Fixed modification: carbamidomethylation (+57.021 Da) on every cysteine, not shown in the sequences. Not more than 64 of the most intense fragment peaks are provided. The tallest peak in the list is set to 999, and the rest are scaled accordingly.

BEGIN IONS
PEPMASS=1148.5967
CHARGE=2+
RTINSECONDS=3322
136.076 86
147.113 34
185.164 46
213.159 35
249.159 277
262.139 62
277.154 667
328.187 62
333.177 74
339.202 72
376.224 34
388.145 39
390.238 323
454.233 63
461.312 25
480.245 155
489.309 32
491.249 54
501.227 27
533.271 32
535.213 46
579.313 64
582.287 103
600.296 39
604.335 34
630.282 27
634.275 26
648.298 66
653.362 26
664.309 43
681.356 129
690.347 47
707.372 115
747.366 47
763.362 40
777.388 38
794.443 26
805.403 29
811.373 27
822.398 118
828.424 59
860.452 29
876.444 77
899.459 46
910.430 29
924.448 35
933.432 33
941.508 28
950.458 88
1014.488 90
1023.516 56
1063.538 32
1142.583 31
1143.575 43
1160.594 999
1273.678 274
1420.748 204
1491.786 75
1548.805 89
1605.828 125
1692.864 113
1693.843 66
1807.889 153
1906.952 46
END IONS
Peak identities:
147.11	y1
262.14	y2
333.18	y3
480.25	y4
579.31	y5
707.37	y6
822.40	y7
950.46	y8
1063.54	y9
1160.59	y10
1273.68	y11
1420.75	y12
1491.79	y13
1548.81	y14
1605.83	y15
1692.86	y16
1807.89	y17
1906.95	y18
277.15	b2
390.24	b3
489.31	b4
604.34	b5
805.40	b8
876.44	b9
1023.52	b10
690.35	y6-17
933.43	y8-17
1142.58	y10-18
1143.58	y10-17
249.16	a2
461.31	a4
185.16	internal-LV-28
213.16	internal-LV
328.19	internal-LVD
339.20	internal-PLQ
376.22	internal-YLV
454.23	internal-PLQD
491.25	internal-YLVD
582.29	internal-PLQDQ
681.36	internal-PLQDQV
136.08	Imm-Y
ID: IYLVDSGGAFLPLQDQVFADK
P(correct): 99%
Formula: C107H162N24O32
Cleavages seen: 19 of 20
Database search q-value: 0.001
Source protein: Propionyl CoA carboxylase beta subunit (lpg1827, Q5ZUH1)
Residues: 140-160
Protein's organism: Legionella pneumophila
Neutral mass: 2295.179 Da
Order not fixed by the main ion series: I1-Y2

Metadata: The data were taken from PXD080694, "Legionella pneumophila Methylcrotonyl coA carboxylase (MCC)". The study's record names Legionella pneumophila subsp. pneumophila and Legionella pneumophila subsp. pneumophila str. Philadelphia 1. Proteins were proteolysed with trypsin. For these measurements the instrument was Orbitrap Exploris 240.